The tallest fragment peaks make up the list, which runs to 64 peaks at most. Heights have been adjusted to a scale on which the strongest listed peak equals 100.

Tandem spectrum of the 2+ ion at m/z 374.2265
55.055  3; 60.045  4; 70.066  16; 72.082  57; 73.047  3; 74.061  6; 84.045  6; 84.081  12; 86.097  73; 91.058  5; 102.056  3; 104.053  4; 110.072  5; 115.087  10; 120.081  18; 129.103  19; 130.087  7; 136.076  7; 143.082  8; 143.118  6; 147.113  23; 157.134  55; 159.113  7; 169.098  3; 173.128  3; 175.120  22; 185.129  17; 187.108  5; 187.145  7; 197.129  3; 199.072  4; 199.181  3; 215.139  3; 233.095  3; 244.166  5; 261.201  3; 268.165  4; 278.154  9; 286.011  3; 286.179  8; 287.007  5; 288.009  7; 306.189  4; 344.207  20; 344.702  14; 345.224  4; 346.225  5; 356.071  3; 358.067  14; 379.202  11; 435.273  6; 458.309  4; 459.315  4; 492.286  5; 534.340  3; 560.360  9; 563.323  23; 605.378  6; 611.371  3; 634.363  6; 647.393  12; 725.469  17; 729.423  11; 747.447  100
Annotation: 747.45 prec; 86.10 immonium L/I; 157.13 a2; 563.32 y5; 147.11 y1; 129.10 y1-H2O; 185.13 b2; 84.08 immonium K-NH3; 379.20 y3; 278.15 y2; 286.18 int(ALT); 130.09 y1-NH3; 74.06 immonium T; 492.29 y4; 268.17 int(ALT-H2O); 104.05 immonium M
First choice: ALALTMK
Certainty: almost certain
Elemental formula: C33H62N8O9S
Precursor error: +3.2 ppm
Intensity explained: 50%
Bonds covered: 5 of 6
Organism: Sordaria macrospora
Peptide ends: one end was not made by the enzyme

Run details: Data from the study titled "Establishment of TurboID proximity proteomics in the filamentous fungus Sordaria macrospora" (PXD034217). The biological source of the sample is Sordaria macrospora. Sample details: material: mycelium; medium: Sordaria Westergaard's medium with 50 nM biotin and 40 mg/L arginine; time: 4 days growth; treatment: biotin boost 10 µM, 30 min; extract: biotin affinity purification (Strep-Tactin). Digestion of the proteins employed trypsin. Acquisition instrument: Q Exactive HF. Peaks come from MaxQuant's processed lists, in which most multiply charged fragments are given as 1+.